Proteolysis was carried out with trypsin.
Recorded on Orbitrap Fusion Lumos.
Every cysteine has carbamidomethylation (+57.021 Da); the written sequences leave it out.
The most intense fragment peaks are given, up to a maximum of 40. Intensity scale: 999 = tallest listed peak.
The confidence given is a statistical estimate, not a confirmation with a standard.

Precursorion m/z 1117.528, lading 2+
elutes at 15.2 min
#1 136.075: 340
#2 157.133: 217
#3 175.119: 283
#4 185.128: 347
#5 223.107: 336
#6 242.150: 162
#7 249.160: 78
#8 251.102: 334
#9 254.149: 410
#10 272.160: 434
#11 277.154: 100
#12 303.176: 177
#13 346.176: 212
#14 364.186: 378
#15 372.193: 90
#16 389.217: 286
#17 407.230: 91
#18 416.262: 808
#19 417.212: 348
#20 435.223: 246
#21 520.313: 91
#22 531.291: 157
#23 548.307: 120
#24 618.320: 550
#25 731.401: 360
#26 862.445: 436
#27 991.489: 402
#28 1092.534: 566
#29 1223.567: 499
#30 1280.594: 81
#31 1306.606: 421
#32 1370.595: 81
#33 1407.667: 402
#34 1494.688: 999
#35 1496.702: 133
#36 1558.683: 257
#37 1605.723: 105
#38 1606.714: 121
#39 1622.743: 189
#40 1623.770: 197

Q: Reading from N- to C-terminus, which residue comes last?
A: R (arginine).

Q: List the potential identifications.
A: ALSYLQSTM(+15.99)MTEMLSDLQR - 0.98

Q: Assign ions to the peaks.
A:
y1: 175.119
y2: 303.176
y3: 416.262
y4: 531.291
y5: 618.320
y6: 731.401
y7: 862.445
y8: 991.489
y9: 1092.534
y10: 1223.567
y11: 1370.595
y13: 1558.683
b2: 185.128
b3: 272.160
b4: 435.223
b5: 548.307
y11-CH4SO: 1306.606
y12-CH4SO: 1407.667
y13-CH4SO: 1494.688
y14-CH4SO: 1622.743
b3-H2O: 254.149
b4-H2O: 417.212
a2: 157.133
a4: 407.230
a5: 520.313
int SY-CO: 223.107
int LQ: 242.150
int YL-CO: 249.160
int SY: 251.102
int YL: 277.154
int LSY-H2O: 346.176
int LSY: 364.186
Y immonium: 136.075

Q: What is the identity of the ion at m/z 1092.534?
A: Ion: y9. m/z: 1092.534. Corresponds to the last 9 residues (TEMLSDLQR), charge 1+.

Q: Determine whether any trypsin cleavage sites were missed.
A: Missed cleavages: none.

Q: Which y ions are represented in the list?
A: y1, y2, y3, y4, y5, y6, y7, y8, y9, y10, y11 and y13.

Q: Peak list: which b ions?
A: b2, b3, b4 and b5.